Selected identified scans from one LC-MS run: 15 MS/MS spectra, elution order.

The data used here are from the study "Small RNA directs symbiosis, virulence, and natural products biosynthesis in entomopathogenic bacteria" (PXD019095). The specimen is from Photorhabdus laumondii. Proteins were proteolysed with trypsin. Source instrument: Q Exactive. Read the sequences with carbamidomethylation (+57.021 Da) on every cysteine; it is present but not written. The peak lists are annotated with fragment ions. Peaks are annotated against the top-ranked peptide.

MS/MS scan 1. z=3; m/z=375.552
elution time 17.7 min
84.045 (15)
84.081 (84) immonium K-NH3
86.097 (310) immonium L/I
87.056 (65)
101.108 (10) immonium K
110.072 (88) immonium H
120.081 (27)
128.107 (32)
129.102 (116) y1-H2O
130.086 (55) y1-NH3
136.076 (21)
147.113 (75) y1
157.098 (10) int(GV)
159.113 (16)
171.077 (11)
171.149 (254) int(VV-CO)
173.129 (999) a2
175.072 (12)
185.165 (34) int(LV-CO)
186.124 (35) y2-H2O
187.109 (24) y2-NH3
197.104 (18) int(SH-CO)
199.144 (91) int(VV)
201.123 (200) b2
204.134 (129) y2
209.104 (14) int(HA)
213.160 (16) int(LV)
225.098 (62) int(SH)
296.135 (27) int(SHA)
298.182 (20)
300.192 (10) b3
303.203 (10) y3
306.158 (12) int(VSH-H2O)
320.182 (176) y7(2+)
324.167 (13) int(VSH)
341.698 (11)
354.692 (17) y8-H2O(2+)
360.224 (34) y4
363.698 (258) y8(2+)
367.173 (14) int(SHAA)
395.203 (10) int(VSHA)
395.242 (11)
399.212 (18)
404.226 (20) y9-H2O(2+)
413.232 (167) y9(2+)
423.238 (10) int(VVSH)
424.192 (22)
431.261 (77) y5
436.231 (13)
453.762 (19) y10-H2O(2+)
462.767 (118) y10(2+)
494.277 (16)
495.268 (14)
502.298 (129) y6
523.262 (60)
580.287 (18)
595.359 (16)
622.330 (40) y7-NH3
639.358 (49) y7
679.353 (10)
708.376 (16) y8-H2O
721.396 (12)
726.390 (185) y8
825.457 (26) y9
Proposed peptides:
  SLVVSHAAGVGK 0.99
Elemental formula: C49H85N15O15; Calculated mass: 1123.6350 Da; Intensity explained: 90%

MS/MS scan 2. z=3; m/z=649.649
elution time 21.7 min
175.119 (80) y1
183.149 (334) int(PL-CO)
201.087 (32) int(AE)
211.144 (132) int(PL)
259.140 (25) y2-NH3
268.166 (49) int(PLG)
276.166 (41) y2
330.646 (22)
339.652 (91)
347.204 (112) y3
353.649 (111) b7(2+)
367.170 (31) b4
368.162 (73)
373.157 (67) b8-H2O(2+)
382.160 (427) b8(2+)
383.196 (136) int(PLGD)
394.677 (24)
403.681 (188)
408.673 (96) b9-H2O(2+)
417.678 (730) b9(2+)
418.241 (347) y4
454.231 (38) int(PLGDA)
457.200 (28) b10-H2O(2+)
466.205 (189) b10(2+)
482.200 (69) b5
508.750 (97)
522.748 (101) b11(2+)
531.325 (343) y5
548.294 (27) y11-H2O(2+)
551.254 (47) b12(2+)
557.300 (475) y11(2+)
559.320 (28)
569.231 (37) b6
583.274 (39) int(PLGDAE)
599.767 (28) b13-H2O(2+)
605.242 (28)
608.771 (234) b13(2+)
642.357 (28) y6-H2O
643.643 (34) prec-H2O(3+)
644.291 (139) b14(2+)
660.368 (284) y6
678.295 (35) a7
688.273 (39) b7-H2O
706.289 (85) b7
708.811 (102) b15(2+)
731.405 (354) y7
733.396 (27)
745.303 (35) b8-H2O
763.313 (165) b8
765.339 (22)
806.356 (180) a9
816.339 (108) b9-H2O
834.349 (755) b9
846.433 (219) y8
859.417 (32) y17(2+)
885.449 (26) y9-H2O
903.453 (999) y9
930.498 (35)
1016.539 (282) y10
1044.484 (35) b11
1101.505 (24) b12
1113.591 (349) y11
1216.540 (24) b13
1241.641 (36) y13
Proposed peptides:
  AGTHDSHGAPLGDAEIAATR 0.99
Elemental formula: C80H127N27O30; Calculated mass: 1945.9242 Da; Intensity explained: 93%

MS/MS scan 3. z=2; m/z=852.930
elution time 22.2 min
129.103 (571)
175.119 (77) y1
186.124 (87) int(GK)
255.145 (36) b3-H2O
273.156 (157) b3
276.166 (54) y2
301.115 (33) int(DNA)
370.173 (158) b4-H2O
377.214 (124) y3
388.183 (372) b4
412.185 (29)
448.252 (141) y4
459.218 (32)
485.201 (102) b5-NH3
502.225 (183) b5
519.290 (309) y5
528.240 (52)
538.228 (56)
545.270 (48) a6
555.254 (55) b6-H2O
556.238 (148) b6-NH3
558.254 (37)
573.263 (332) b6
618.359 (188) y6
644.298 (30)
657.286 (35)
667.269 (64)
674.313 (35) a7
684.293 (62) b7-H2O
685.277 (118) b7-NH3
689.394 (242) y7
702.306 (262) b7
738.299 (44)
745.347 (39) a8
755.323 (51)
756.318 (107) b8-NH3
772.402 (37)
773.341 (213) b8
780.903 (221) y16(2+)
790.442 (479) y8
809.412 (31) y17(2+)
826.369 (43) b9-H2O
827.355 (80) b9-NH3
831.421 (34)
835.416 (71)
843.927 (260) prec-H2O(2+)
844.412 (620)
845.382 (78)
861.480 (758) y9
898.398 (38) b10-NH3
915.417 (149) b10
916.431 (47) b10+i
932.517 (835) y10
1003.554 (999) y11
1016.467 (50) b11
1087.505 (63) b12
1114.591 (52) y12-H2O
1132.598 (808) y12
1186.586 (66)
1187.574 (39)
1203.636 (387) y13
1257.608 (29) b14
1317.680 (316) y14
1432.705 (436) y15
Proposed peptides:
  SGKDNAEAAATAVAATTR 0.99
Elemental formula: C68H117N23O28; Calculated mass: 1703.8438 Da; Intensity explained: 83%

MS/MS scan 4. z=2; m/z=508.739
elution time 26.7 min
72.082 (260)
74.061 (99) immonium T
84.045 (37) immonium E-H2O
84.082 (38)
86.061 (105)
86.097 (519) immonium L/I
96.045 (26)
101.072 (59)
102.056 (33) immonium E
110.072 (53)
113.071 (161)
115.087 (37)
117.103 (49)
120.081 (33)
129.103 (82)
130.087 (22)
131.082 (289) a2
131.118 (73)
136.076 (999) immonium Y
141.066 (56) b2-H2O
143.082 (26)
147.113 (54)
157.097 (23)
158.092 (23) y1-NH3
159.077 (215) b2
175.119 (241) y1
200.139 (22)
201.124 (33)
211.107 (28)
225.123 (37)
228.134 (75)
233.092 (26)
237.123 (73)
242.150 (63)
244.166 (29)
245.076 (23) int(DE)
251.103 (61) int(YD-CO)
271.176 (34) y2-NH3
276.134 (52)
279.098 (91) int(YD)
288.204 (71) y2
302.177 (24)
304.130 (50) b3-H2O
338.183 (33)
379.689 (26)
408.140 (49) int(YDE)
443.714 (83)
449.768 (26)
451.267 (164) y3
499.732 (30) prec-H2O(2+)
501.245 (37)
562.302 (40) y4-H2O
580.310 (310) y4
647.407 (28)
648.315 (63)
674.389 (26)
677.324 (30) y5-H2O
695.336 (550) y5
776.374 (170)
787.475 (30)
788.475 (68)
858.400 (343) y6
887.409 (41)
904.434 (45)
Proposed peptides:
  GTYDEYLR 0.99
Elemental formula: C45H65N11O16; Calculated mass: 1015.4611 Da; Intensity explained: 66%

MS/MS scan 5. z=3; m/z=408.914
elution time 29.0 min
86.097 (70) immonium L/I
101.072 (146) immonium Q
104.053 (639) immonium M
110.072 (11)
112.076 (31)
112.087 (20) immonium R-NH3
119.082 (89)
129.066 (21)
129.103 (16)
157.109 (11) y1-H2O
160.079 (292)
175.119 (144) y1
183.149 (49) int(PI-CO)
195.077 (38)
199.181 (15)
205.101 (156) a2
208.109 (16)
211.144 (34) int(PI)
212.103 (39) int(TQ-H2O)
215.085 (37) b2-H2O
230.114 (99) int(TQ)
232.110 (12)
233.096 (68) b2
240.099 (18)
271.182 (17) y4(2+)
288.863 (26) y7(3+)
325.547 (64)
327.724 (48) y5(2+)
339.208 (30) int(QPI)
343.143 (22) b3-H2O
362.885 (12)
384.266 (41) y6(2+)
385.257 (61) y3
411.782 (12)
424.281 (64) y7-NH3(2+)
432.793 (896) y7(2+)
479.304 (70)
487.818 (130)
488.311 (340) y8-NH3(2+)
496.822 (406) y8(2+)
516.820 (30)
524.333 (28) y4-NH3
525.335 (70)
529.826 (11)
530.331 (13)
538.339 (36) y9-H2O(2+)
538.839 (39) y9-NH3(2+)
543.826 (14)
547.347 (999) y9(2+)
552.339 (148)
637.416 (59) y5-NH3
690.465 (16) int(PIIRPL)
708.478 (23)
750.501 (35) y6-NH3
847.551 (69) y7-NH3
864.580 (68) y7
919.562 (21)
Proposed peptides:
  MTQPIIRPLR 0.99
Elemental formula: C54H97N17O13S; Calculated mass: 1223.7172 Da; Intensity explained: 80%

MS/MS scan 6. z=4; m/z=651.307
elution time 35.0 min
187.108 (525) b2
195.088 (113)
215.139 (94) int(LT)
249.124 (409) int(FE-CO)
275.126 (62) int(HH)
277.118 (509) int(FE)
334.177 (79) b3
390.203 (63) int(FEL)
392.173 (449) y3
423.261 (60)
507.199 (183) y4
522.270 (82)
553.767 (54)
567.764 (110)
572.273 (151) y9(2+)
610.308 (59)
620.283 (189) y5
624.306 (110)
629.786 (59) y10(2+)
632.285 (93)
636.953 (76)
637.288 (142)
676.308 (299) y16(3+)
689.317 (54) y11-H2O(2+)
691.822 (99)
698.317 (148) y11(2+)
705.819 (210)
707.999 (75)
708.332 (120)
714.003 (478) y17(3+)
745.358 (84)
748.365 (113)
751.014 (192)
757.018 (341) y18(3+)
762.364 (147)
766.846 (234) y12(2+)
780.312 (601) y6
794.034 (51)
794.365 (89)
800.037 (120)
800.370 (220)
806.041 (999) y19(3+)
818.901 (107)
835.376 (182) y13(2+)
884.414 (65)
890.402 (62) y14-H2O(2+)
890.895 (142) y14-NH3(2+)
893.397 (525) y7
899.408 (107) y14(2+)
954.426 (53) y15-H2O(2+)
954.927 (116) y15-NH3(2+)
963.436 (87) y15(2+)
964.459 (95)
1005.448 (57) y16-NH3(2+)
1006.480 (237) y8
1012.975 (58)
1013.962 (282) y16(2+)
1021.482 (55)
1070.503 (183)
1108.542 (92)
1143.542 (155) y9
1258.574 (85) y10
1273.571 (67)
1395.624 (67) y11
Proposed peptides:
  SVFELTQQHHHDHLICLDCGR 0.99
Elemental formula: C110H168N36O34S2; Calculated mass: 2601.1965 Da; Intensity explained: 72%

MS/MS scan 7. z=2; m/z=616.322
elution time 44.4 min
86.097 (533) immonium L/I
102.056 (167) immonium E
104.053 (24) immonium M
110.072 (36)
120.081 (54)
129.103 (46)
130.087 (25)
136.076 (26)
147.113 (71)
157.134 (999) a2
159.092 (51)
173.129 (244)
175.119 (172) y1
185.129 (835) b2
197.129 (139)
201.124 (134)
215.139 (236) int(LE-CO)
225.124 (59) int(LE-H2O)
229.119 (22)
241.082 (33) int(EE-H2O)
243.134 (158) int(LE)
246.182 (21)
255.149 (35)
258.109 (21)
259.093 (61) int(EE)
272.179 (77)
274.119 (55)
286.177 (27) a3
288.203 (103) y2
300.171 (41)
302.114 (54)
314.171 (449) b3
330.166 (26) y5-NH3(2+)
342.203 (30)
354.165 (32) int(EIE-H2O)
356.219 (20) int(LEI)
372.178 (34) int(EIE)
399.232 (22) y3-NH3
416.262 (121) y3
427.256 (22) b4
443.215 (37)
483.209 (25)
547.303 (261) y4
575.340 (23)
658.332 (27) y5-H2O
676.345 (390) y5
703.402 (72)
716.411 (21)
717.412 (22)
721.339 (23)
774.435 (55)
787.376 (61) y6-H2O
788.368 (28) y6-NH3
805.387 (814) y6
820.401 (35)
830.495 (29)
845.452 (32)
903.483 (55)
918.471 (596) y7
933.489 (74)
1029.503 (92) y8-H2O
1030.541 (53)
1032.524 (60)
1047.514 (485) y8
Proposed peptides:
  ALEIEEMQLR 0.99
Elemental formula: C52H90N14O18S; Calculated mass: 1230.6278 Da; Intensity explained: 79%

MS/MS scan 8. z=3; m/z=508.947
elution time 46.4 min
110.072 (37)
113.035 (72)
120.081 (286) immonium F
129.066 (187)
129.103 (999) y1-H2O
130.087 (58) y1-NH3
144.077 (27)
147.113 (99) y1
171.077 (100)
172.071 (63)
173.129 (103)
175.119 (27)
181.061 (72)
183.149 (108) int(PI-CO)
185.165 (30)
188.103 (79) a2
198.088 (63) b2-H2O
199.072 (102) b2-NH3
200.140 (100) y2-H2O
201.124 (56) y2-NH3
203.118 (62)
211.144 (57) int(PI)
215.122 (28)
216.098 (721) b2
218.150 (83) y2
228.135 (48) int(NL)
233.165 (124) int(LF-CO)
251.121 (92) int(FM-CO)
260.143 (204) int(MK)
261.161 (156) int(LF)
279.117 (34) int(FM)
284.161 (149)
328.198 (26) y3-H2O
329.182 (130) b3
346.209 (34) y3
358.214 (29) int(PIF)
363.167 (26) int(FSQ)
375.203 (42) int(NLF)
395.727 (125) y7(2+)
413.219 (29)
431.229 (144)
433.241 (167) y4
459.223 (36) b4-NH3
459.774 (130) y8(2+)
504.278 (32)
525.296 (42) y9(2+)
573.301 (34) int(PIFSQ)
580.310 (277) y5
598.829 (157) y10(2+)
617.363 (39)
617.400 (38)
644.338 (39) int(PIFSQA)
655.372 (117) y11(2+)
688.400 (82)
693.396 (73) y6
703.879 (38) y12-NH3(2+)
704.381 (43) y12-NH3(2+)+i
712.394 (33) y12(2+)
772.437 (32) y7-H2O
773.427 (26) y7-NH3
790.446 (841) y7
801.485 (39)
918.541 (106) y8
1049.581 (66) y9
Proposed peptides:
  TNLFMKPIFSQAK 0.99
Elemental formula: C71H113N17O18S; Calculated mass: 1523.8170 Da; Intensity explained: 82%

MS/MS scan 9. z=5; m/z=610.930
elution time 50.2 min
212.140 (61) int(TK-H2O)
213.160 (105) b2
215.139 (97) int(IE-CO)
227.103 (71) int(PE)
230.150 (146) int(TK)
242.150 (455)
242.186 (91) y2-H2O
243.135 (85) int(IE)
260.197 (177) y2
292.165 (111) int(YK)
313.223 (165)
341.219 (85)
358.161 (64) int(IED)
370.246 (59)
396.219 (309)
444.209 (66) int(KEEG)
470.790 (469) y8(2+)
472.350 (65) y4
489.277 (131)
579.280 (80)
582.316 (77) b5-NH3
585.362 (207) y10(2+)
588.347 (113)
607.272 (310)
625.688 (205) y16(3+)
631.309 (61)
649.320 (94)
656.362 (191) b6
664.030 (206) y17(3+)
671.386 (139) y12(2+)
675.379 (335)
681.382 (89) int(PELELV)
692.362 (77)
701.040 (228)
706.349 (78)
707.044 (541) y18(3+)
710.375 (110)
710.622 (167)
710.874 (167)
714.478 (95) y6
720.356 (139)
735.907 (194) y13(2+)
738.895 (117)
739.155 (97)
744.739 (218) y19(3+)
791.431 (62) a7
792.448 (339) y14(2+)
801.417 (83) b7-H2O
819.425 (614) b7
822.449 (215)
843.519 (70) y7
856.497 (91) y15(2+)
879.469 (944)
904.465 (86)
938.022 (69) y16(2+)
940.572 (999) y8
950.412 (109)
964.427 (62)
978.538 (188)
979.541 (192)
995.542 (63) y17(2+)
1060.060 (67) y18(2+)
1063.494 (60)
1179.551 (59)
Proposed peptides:
  VLKEEGYIEDYKIEGDTKPELELVLK 0.99
Elemental formula: C139H224N30O46; Calculated mass: 3049.6111 Da; Intensity explained: 54%
Likely also present: AGLVGFSVSNLR, charge 2, m/z 610.34; its peaks: 242.150 = b3, 341.219 = b4, 489.277 = y4, 588.347 = y5, 675.379 = y6, 822.449 = y7, 879.469 = y8, 978.538 = y9

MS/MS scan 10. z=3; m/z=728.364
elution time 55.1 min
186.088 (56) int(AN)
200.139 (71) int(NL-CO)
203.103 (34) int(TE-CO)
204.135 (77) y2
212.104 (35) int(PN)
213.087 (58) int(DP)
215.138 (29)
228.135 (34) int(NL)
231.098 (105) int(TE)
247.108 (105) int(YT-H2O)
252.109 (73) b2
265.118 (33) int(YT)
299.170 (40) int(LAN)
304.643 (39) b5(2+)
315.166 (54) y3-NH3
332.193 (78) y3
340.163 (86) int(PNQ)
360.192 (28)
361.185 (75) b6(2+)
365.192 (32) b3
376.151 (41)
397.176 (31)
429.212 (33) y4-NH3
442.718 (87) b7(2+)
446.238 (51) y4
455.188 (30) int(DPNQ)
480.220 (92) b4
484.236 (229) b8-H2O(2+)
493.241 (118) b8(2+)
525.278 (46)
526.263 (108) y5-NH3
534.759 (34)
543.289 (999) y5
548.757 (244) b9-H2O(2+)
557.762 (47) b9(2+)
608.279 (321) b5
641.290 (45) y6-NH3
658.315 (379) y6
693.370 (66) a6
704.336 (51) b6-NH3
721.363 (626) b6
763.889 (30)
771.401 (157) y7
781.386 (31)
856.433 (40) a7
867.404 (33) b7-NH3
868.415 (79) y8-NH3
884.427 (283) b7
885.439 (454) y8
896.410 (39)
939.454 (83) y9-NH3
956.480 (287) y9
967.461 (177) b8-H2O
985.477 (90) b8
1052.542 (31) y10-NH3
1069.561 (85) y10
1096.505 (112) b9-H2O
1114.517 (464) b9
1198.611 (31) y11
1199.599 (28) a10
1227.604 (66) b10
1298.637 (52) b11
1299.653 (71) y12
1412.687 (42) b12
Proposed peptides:
  HNLDQLYTELANIDPNQGK 0.99
Elemental formula: C94H147N27O33; Calculated mass: 2182.0655 Da; Intensity explained: 96%

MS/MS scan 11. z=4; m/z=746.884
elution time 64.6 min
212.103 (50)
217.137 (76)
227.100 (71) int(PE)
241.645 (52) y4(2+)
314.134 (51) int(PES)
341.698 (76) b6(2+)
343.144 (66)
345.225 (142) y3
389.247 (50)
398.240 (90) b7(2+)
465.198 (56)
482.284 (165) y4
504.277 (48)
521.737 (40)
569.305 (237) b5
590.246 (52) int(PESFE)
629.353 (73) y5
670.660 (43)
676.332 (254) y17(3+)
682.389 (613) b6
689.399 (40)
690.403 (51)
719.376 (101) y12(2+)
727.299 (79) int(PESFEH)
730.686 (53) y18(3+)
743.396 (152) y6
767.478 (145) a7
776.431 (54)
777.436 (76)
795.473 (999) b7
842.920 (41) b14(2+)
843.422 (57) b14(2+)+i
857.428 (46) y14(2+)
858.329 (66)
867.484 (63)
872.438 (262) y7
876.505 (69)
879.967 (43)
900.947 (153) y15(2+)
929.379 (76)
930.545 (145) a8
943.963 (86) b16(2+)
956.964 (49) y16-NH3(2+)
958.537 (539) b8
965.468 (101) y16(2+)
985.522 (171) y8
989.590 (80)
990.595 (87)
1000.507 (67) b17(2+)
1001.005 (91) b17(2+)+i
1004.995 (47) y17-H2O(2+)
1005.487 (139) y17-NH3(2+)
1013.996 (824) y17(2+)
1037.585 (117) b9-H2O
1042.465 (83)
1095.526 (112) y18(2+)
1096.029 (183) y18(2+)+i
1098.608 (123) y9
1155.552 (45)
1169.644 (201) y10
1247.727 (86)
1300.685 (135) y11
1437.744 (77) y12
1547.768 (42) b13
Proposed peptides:
  SRPVELLYPESFEHMALIENFHGLR 0.99
Elemental formula: C136H206N36O38S; Calculated mass: 2983.5014 Da; Intensity explained: 84%

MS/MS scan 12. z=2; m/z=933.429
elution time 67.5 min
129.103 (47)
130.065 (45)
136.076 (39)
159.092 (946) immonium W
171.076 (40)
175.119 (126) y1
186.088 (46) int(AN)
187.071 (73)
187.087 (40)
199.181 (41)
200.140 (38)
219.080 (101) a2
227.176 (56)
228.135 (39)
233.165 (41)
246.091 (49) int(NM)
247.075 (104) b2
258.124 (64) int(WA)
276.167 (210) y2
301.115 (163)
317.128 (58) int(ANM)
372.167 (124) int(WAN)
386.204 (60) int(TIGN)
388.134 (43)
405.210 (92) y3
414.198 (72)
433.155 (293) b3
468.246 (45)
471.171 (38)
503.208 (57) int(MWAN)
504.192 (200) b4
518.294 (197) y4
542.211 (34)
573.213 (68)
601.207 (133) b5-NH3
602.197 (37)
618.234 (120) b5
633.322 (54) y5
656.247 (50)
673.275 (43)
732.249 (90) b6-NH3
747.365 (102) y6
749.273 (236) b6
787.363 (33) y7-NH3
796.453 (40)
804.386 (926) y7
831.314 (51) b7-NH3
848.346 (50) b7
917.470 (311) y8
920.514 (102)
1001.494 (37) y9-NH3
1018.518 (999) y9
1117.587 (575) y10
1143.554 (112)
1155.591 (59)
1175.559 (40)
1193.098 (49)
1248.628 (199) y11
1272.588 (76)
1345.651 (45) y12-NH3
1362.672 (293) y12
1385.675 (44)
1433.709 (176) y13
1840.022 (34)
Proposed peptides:
  DMWANMVTIGNDIETR 0.99
Elemental formula: C78H124N22O27S2; Calculated mass: 1864.8448 Da; Intensity explained: 81%

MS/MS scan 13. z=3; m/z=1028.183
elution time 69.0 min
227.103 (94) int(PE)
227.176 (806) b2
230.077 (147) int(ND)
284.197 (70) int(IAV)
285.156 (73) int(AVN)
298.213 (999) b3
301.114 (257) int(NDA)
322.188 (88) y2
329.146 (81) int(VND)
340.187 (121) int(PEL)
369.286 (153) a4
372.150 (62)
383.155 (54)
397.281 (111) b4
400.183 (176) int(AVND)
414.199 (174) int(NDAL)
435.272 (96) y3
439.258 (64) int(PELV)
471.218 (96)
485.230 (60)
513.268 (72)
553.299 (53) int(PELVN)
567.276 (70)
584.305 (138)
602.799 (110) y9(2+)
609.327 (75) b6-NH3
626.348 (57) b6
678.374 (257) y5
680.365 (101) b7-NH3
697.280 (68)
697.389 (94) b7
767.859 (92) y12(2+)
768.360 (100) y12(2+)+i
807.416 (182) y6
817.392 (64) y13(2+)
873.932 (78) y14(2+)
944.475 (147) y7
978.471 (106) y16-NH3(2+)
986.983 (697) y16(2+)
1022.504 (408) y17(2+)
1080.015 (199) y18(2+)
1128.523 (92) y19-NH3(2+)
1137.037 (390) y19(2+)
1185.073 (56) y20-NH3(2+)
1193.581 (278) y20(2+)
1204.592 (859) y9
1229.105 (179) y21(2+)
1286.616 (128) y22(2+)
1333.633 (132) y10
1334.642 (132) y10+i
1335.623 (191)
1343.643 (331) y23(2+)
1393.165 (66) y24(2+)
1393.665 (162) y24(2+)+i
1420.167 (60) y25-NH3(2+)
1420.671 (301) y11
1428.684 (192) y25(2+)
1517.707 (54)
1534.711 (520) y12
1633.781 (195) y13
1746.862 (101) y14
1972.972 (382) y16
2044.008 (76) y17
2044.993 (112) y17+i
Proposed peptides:
  IIAVNDALNDAPELVNSEPYHEGWLFR 0.99
Elemental formula: C140H208N36O43; Calculated mass: 3081.5196 Da; Intensity explained: 93%

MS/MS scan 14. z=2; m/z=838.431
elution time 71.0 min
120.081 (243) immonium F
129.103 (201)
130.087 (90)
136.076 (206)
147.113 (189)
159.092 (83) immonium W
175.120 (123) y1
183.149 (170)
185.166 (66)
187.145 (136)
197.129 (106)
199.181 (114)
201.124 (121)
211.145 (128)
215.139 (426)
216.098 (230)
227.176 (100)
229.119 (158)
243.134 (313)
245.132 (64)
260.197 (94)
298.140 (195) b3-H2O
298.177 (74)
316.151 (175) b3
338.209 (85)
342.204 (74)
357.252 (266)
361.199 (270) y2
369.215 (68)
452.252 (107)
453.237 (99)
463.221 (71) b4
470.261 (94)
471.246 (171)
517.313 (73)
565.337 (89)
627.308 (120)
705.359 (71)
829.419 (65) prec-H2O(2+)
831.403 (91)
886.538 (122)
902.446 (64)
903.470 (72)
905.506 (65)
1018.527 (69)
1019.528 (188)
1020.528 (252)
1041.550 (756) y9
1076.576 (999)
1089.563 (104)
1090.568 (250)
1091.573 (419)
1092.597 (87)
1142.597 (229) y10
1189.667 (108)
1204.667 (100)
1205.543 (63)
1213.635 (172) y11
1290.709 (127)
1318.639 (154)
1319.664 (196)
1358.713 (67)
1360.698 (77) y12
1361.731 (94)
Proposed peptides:
  DSLFATPIANLGDWR 0.98
Elemental formula: C76H114N20O23; Calculated mass: 1674.8366 Da; Intensity explained: 24%

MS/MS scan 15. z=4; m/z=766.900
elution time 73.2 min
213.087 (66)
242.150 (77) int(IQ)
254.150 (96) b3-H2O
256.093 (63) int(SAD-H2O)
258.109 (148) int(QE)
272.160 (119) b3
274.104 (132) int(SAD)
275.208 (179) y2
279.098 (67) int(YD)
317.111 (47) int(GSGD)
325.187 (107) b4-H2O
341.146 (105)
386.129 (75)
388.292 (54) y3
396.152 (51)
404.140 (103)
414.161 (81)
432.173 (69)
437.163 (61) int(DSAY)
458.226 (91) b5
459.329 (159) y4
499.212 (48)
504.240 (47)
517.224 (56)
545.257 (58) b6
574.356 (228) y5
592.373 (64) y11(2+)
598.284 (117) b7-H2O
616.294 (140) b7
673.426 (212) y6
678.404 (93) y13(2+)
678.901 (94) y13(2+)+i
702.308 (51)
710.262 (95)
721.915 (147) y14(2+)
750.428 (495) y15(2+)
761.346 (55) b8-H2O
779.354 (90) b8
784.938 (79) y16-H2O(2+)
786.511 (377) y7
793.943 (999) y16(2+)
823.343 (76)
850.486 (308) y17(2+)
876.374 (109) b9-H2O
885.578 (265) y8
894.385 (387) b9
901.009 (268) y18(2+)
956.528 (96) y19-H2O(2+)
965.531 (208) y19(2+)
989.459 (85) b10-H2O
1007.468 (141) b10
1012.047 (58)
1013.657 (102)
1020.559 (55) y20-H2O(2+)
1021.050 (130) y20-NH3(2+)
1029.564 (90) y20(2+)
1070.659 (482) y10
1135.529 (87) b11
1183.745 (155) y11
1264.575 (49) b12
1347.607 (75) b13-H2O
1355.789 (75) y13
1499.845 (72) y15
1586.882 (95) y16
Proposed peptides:
  ALSADSAYDIQETLSGSGDLGQVLVDAIKK 0.99
Elemental formula: C132H218N34O49; Calculated mass: 3063.5612 Da; Intensity explained: 88%